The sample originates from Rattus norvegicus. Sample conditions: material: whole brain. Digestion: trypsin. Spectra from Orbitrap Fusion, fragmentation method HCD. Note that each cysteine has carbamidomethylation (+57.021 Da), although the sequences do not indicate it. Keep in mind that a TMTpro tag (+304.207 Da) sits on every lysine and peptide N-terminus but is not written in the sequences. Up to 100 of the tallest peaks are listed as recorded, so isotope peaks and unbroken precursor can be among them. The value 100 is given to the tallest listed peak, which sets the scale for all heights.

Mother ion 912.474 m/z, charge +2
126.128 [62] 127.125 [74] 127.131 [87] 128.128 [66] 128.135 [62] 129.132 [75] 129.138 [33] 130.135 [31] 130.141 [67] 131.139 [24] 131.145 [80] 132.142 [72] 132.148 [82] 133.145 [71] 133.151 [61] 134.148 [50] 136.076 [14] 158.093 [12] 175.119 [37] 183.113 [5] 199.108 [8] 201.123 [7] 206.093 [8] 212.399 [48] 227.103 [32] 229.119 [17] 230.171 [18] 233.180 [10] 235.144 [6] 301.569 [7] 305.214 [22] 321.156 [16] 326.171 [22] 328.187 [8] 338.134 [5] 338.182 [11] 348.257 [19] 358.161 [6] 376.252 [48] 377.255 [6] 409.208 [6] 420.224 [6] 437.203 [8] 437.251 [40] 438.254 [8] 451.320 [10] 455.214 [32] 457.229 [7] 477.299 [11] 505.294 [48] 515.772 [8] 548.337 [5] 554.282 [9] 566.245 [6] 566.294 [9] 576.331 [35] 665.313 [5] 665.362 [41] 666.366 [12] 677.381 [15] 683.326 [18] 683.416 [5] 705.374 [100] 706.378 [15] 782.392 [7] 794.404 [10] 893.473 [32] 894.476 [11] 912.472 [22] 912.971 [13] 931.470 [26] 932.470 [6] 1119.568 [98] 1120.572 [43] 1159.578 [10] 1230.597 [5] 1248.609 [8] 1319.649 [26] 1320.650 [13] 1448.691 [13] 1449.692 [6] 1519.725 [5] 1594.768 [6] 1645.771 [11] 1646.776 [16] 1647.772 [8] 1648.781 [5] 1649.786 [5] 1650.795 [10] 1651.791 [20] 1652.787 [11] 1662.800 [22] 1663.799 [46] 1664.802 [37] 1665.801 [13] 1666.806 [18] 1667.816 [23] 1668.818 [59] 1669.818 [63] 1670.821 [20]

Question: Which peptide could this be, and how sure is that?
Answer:
#1 AEAEPEVEVEVYR (99%)

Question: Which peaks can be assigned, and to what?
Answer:
705.374,b_4
1119.568,y_9
127.131,tag reporter
132.148,tag reporter
131.145,tag reporter
129.132,tag reporter
127.125,tag reporter
132.142,tag reporter
133.145,tag reporter
130.141,tag reporter
128.128,tag reporter
126.128,tag reporter
128.135,tag reporter
133.151,tag reporter
134.148,tag reporter
505.294,b_2
376.252,b_1
1120.572,y_9 iso1
665.362,y_5
437.251,y_3
175.119,y_1
576.331,b_3
129.138,tag reporter
227.103,int(EP)
893.473,y_7
455.214,int(EPEV)
130.135,tag reporter
931.470,b_6
1319.649,y_11
131.139,tag reporter
326.171,int(PEV)
912.472,p 2+
305.214,intact tag
348.257,a_1
683.326,int(PEVEVE)
229.119,int(EV)
321.156,y_2-NH3
677.381,a_4
706.378,b_4 iso1
136.076,imm(Y)
1448.691,y_12
1320.650,y_11 iso1
912.971,p 2+ iso1
666.366,y_5 iso1
158.093,y_1-NH3
894.476,y_7 iso1
477.299,a_2
338.182,y_2
794.404,y_6
1159.578,b_8
566.294,y_4
554.282,int(PEVEV)
1248.609,y_10
199.108,int(EP-CO)
328.187,int(VEV)
438.254,y_3 iso1
457.229,int(EVEV)
201.123,int(EV-CO)
358.161,int(EVE)
932.470,b_6 iso1
1449.692,y_12 iso1
420.224,y_3-NH3
377.255,b_1 iso1
1230.597,y_10-H2O
548.337,a_3

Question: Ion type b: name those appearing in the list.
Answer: b1, b2, b3, b4, b6 and b8.

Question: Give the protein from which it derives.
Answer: Uncharacterized protein KIAA0930 homolog (Q4G008), residues 73 to 85; number of other genes with the same peptide: 1.

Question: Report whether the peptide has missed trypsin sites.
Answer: Count: 0.